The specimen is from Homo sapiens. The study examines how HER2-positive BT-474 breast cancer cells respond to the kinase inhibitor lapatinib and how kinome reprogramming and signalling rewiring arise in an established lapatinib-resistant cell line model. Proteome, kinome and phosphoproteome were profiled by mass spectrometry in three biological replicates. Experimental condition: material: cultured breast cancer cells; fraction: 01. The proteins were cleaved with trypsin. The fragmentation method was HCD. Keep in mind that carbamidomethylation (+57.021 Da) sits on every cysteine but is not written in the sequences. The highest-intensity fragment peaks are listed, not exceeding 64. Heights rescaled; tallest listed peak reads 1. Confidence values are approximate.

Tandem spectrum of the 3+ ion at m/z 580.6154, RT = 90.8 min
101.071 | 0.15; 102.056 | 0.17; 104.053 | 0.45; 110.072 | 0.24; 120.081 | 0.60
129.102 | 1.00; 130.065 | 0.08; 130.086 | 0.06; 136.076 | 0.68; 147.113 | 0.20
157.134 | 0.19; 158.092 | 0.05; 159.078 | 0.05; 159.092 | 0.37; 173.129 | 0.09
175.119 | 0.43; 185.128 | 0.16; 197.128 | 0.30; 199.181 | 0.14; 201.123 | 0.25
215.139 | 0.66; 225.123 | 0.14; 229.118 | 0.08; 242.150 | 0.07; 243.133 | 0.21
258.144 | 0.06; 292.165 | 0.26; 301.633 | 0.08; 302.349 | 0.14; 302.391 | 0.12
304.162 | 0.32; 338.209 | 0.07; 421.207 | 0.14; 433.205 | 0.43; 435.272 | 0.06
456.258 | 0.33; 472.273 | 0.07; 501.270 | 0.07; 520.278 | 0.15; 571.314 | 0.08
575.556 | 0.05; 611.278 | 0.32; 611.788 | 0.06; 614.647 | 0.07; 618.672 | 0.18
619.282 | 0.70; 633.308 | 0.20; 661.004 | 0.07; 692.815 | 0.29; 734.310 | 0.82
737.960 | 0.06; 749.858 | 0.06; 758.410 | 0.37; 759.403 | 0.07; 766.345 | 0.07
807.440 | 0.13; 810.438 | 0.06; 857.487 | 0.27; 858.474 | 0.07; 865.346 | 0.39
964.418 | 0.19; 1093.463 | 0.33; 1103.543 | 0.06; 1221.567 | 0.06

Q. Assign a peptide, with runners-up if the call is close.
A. ELIYKEVMDWEER
ID confidence: 99%

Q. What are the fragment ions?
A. a1+ (102.056); immonium M (104.053); immonium Y (136.076); y1-NH3+ (158.092); immonium W (159.092); y1+ (175.119); int. EV-CO (201.123); a2+ (215.139); b2-H2O+ (225.123); int. EV (229.118); b2+ (243.133); int. KE (258.144); int. YK (292.165); y4-NH3++ (301.633); y2+ (304.162); b3-H2O+ (338.209); int. YKE (421.207); y3+ (433.205); b4-H2O+ (501.270); int. YKEV (520.278); y9++ (611.278); y4+ (619.282); y10++ (692.815); y5+ (734.310); b6-H2O+ (758.410); b7-H2O+ (857.487); y6+ (865.346); y7+ (964.418); y8+ (1093.463); b9-H2O+ (1103.543); y9+ (1221.567)